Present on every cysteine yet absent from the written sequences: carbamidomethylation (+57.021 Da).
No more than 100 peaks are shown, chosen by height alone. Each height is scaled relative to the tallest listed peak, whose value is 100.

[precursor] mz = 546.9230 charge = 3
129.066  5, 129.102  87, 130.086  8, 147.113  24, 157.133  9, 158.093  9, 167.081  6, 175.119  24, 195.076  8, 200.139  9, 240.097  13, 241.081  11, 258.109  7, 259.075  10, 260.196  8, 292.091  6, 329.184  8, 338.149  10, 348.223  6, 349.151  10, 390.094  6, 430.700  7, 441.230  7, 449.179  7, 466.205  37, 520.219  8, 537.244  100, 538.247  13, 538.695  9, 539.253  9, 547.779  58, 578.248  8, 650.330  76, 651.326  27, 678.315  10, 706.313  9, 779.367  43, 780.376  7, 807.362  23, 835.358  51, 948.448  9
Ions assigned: [(158.093, "y1-NH3+"), (175.119, "y1+"), (200.139, "b2+"), (240.097, "internal QE-H2O"), (258.109, "internal QE"), (329.184, "b3+"), (338.149, "y2+"), (430.700, "b7++"), (449.179, "y3-NH3+"), (466.205, "y3+"), (520.219, "y4-NH3+"), (537.244, "y4+"), (538.247, "y4+ M+1"), (539.253, "y4+ M+2"), (650.330, "y5+"), (779.367, "y6+"), (780.376, "y6+ M+1")]
Matches: {"AKEM(ox)QQQELAQM(diox)R": "strong, 90%"}
Modified residues: oxidation on M4 and dioxidation on M12
Matched intensity: 48%
From protein: Transcription initiation factor TFIID subunit 4 (TAF4, O00268)
Residues: 988-1000
Organism: Homo sapiens
Precursor neutral mass: 1637.747 Da

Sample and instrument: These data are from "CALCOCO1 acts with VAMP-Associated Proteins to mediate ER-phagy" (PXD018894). Source species: Homo sapiens. The study asks which proteins interact with the autophagy receptor CALCOCO1 and how it mediates ER-phagy. EGFP-CALCOCO1 was immunoprecipitated from stably expressing HEK293 cells and bound proteins were identified by mass spectrometry, filtered against a GFP control pull-down. Proteins were proteolysed with trypsin. Peptides were fragmented with HCD and the spectra were recorded on Q Exactive.